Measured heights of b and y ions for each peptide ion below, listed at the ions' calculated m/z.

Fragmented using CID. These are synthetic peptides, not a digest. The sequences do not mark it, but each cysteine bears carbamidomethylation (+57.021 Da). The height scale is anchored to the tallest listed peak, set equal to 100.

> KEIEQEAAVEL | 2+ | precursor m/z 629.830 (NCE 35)
(258.145,3) [b2]
(261.145,7) [y2]
(360.213,2) [y3]
(371.229,6) [b3]
(431.250,2) [y4]
(450.227,3) [b8^2+]
(500.271,10) [b4]
(502.287,4) [y5]
(564.283,100) [b10^2+]
(757.373,6) [b6]
(759.388,2) [y7]
(828.410,4) [b7]
(888.431,2) [y8]
(899.447,8) [b8]
(998.515,31) [b9]
(1001.515,1) [y9]
(1127.558,3) [b10]
(1130.558,1) [y10]

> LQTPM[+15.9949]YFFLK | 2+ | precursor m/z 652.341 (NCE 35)
(242.150,24) [b2]
(260.197,1) [y2]
(343.198,19) [b3]
(359.202,1) [y5^2+]
(407.265,5) [y3]
(432.720,1) [y6^2+]
(440.250,1) [b4]
(481.246,5) [y7^2+]
(531.770,19) [y8^2+]
(554.334,3) [y4]
(587.286,3) [b5]
(595.799,6) [y9^2+]
(717.397,3) [y5]
(750.349,3) [b6]
(864.432,3) [y6]
(897.417,5) [b7]
(961.485,89) [y7]
(1044.486,5) [b8]
(1062.533,100) [y8]
(1157.570,4) [b9]
(1190.591,1) [y9]

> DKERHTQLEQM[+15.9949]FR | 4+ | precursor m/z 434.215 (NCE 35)
(161.597,1) [y2^2+]
(175.119,17) [y1]
(177.096,1) [b4^3+]
(187.090,7) [b3^2+]
(235.115,9) [y3^2+]
(244.129,5) [b2]
(256.465,1) [b6^3+]
(265.140,2) [b4^2+]
(299.144,16) [y4^2+]
(299.151,16) [b7^3+]
(322.187,38) [y2]
(333.670,3) [b5^2+]
(336.846,11) [b8^3+]
(363.666,6) [y5^2+]
(379.860,91) [b9^3+]
(384.193,7) [b6^2+]
(402.529,11) [y9^3+]
(420.208,25) [y6^2+]
(422.546,100) [b10^3+]
(448.223,27) [b7^2+]
(469.223,39) [y3]
(471.558,56) [b11^3+]
(484.237,16) [y7^2+]
(497.577,16) [y11^3+]
(504.765,27) [b8^2+]
(529.273,15) [b4]
(534.761,10) [y8^2+]
(540.275,5) [y12^3+]
(569.286,53) [b9^2+]
(597.281,27) [y4]
(603.290,6) [y9^2+]
(633.315,24) [b10^2+]
(666.332,1) [b5]
(681.341,1) [y10^2+]
(706.833,5) [b11^2+]
(726.324,2) [y5]
(767.379,1) [b6]
(780.367,1) [b12^2+]
(809.910,1) [y12^2+]
(839.408,1) [y6]
(895.438,1) [b7]
(967.467,1) [y7]
(1008.522,1) [b8]

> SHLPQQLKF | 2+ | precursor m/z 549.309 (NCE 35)
(166.086,5) [y1]
(218.121,1) [b4^2+]
(225.098,47) [b2]
(268.166,2) [y4^2+]
(282.150,1) [b5^2+]
(294.181,22) [y2]
(332.195,1) [y5^2+]
(338.182,70) [b3]
(346.180,2) [b6^2+]
(402.722,3) [b7^2+]
(407.265,4) [y3]
(435.235,1) [b4]
(466.769,19) [b8^2+]
(535.324,4) [y4]
(563.294,4) [b5]
(663.382,2) [y5]
(691.352,9) [b6]
(760.435,100) [y6]
(804.436,60) [b7]
(873.519,46) [y7]
(932.531,7) [b8]

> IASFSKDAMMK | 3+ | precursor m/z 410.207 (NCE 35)
(139.580,1) [y2^2+]
(147.113,1) [y1]
(185.128,7) [b2]
(205.101,1) [y3^2+]
(272.160,1) [b3]
(278.153,1) [y2]
(298.133,1) [y5^2+]
(317.682,1) [b6^2+]
(375.195,1) [b7^2+]
(405.696,1) [y7^2+]
(409.194,1) [y3]
(410.714,1) [b8^2+]
(419.229,1) [b4]
(479.230,3) [y8^2+]
(480.231,1) [y4]
(506.261,1) [b5]
(522.746,100) [y9^2+]
(541.754,1) [b10^2+]
(558.265,49) [y10^2+]
(595.258,2) [y5]
(634.356,1) [b6]
(723.353,1) [y6]
(749.383,1) [b7]
(810.385,1) [y7]
(820.420,1) [b8]
(951.460,1) [b9]

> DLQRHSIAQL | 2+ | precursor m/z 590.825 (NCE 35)
(229.118,11) [b2]
(260.160,8) [y2]
(331.198,14) [y3]
(357.177,4) [b3]
(369.188,6) [b6^2+]
(425.730,28) [b7^2+]
(444.282,11) [y4]
(461.249,22) [b8^2+]
(513.278,10) [b4]
(525.278,100) [b9^2+]
(531.314,4) [y5]
(533.312,58) [y9^2+]
(650.337,6) [b5]
(668.373,5) [y6]
(737.369,8) [b6]
(824.474,3) [y7]
(850.453,20) [b7]
(921.490,17) [b8]
(952.532,6) [y8]
(1049.549,4) [b9]
(1065.616,1) [y9]

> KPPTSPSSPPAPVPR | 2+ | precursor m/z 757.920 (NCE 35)
(226.155,1) [b2]
(272.172,1) [y2]
(323.208,1) [b3]
(348.190,1) [b7^2+]
(367.221,1) [y7^2+]
(371.240,1) [y3]
(424.255,1) [b4]
(440.232,1) [b9^2+]
(454.253,1) [y9^2+]
(468.293,3) [y4]
(502.780,1) [y10^2+]
(511.287,2) [b5]
(524.277,1) [b11^2+]
(539.330,1) [y5]
(546.296,1) [y11^2+]
(608.340,1) [b6]
(622.338,1) [b13^2+]
(636.383,2) [y6]
(645.346,3) [y13^2+]
(693.872,100) [y14^2+]
(695.372,6) [b7]
(733.436,8) [y7]
(782.404,2) [b8]
(820.468,1) [y8]
(879.457,1) [b9]
(907.500,1) [y9]
(976.510,1) [b10]
(1004.552,14) [y10]
(1047.547,1) [b11]
(1091.584,4) [y11]
(1144.600,1) [b12]
(1192.632,5) [y12]
(1243.668,2) [b13]
(1289.685,15) [y13]
(1340.721,1) [b14]
(1386.738,1) [y14]

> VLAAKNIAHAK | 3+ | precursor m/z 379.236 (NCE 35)
(147.113,1) [y1]
(178.108,1) [y3^2+]
(213.160,93) [b2]
(213.627,93) [y4^2+]
(218.150,3) [y2]
(242.168,2) [b5^2+]
(270.169,4) [y5^2+]
(284.197,9) [b3]
(299.190,1) [b6^2+]
(327.190,7) [y6^2+]
(355.209,15) [y3]
(355.234,15) [b4]
(391.238,11) [y7^2+]
(391.250,11) [b8^2+]
(426.756,37) [y8^2+]
(459.780,3) [b9^2+]
(483.329,2) [b5]
(495.298,2) [b10^2+]
(518.817,100) [y10^2+]
(539.330,4) [y5]
(597.372,2) [b6]
(653.373,7) [y6]
(710.456,2) [b7]
(781.468,2) [y7]
(781.493,2) [b8]
(852.505,1) [y8]

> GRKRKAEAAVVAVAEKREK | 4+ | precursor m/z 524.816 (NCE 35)
(166.780,1) [b4^3+]
(209.478,1) [b5^3+]
(214.130,1) [b2]
(216.632,1) [y3^2+]
(249.667,3) [b4^2+]
(254.149,1) [y6^3+]
(276.155,1) [y2]
(276.172,1) [b7^3+]
(280.679,7) [y4^2+]
(313.714,2) [b5^2+]
(323.530,1) [b9^3+]
(342.225,1) [b3]
(345.201,2) [y5^2+]
(349.233,1) [b6^2+]
(376.896,1) [y10^3+]
(380.719,11) [y6^2+]
(389.575,10) [b11^3+]
(413.254,23) [b12^3+]
(413.754,23) [b7^2+]
(424.254,2) [y12^3+]
(430.253,7) [y7^2+]
(432.257,11) [y3]
(446.277,5) [b13^3+]
(449.272,16) [b8^2+]
(465.772,6) [y8^2+]
(467.268,44) [y13^3+]
(469.956,5) [b14^3+]
(490.947,11) [y14^3+]
(498.326,7) [b4]
(512.970,21) [b15^3+]
(533.646,2) [y15^3+]
(534.325,41) [b10^2+]
(555.669,4) [b16^3+]
(560.352,14) [y4]
(564.840,3) [y10^2+]
(583.859,41) [b11^2+]
(585.679,11) [y16^3+]
(600.359,7) [y11^2+]
(607.703,11) [b17^3+]
(619.378,100) [b12^2+]
(626.421,7) [b5]
(628.378,14) [y17^3+]
(635.878,9) [y12^2+]
(668.912,53) [b13^2+]
(680.411,3) [y18^3+]
(689.394,21) [y5]
(697.458,1) [b6]
(700.399,55) [y13^2+]
(704.431,19) [b14^2+]
(735.917,4) [y14^2+]
(760.431,36) [y6]
(768.952,31) [b15^2+]
(799.965,1) [y15^2+]
(826.501,1) [b7]
(833.000,1) [b16^2+]
(859.500,8) [y7]
(878.015,1) [y16^2+]
(897.538,1) [b8]
(930.537,3) [y8]
(968.575,1) [b9]
(1020.113,1) [y18^2+]
(1029.605,1) [y9]
(1067.643,1) [b10]
(1199.711,1) [y11]

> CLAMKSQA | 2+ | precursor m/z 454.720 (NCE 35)
(217.124,1) [y4^2+]
(218.114,1) [y2]
(274.122,29) [b2]
(305.146,3) [y3]
(318.163,2) [y6^2+]
(345.159,29) [b3]
(346.167,6) [b6^2+]
(374.705,2) [y7^2+]
(410.196,20) [b7^2+]
(433.241,13) [y4]
(476.200,7) [b4]
(564.281,31) [y5]
(604.295,2) [b5]
(635.318,100) [y6]
(691.327,3) [b6]
(748.402,2) [y7]
(819.385,2) [b7]